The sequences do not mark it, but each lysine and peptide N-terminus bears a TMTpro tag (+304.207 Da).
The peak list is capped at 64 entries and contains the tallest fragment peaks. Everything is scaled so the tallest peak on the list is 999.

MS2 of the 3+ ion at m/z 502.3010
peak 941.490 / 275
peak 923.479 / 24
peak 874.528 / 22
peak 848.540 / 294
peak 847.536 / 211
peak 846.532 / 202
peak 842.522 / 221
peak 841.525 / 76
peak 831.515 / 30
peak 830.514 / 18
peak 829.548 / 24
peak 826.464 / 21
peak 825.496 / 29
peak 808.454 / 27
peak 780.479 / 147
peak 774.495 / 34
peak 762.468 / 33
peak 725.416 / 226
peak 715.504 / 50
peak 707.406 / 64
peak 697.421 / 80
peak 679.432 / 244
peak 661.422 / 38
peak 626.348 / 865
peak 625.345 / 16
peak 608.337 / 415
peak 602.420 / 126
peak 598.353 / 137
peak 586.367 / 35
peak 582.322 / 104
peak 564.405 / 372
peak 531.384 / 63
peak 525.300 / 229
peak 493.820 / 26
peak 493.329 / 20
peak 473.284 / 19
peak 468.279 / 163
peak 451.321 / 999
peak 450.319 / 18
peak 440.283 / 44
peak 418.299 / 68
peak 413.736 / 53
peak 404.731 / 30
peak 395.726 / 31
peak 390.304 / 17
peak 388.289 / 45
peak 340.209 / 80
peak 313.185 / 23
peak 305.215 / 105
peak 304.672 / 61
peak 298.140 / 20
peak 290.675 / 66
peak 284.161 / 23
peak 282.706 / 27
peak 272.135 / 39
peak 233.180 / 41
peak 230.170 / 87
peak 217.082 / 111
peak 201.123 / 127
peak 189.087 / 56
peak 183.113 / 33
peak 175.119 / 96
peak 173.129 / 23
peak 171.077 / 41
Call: YGTVTDLK, probability 99%
Theoretical neutral mass: 1503.8794 Da | Mass error: +1.2 ppm | Bonds covered: 7 of 7 | Order not shown by the fragments: none
Fragment matches: internal TV-CO 173.129, internal TV-H2O 183.113, internal TD-CO 189.087, internal TV 201.123, internal TD 217.082, y2++ 282.706, intact tag 305.215, y1 451.321, b1 468.279, b2 525.300, y2 564.405, a3 598.353, b3-H2O 608.337, b3 626.348, y3-H2O 661.422, y3 679.432, a4 697.421, b4-H2O 707.406, b4 725.416, y4-H2O 762.468, y4 780.479, b5-H2O 808.454, b5 826.464, b6-H2O 923.479, b6 941.490

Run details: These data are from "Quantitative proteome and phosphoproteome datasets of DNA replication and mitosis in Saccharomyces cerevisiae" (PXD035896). The sample material stems from Saccharomyces cerevisiae. The sample: strain: W303; material: cells; genotype: wild type; medium: YEPD (yeast extract, peptone, glucose); method: TMT isobaric labelling. The protein sample was treated with trypsin for digestion. The technique used to fragment the peptides was HCD.